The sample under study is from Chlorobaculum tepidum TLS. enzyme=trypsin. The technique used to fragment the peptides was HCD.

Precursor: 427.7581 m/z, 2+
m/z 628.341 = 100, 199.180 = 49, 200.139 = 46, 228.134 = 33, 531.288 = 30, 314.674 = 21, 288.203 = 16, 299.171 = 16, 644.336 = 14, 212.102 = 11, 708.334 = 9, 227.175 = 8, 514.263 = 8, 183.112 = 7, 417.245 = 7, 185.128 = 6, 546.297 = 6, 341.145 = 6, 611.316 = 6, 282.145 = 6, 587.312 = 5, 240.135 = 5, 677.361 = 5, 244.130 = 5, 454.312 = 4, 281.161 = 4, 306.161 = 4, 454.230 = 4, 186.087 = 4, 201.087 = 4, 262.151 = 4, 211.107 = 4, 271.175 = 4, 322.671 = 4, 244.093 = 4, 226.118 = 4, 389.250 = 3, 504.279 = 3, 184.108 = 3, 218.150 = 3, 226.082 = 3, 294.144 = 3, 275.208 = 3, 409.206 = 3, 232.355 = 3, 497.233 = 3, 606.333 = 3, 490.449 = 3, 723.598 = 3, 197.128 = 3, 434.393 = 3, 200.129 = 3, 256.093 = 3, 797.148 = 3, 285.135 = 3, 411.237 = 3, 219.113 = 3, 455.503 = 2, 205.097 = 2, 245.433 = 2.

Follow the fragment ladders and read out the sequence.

Taking the precursor at m/z 427.7581 with its charge of 2+, we get a neutral mass of 853.502 Da.

Reading the y ions from the C-terminus, with water plus a proton (19.018) as the start:
y2 288.203: +269.185 = a gap consistent with L/I + R
y3 417.245: +129.042 = E
y4 531.288: +114.043 = N
y5 628.341: +97.053 = P
Last y ion to MH+: 226.17 = perhaps L/I + L/I

What the steps support is [226.17 Da]PNE[269.185 Da]; they leave the rest open.

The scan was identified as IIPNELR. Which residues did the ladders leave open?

226.17 = II (calculated 226.168)
269.185 = LR (calculated 269.185)
The peptide's calculated mass is 853.502 Da.

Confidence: high
Marked peaks: int. PN-CO (184.108), a2 (199.180), int. PN (212.102), int. NE-H2O (226.082), b2 (227.175), int. NE (244.093), y2-NH3 (271.175), y2 (288.203), y5-NH3(2+) (306.161), y5(2+) (314.674), int. PNE (341.145), y3 (417.245), int. IPNE (454.230), y4-NH3 (514.263), y4 (531.288), y5-NH3 (611.316), y5 (628.341)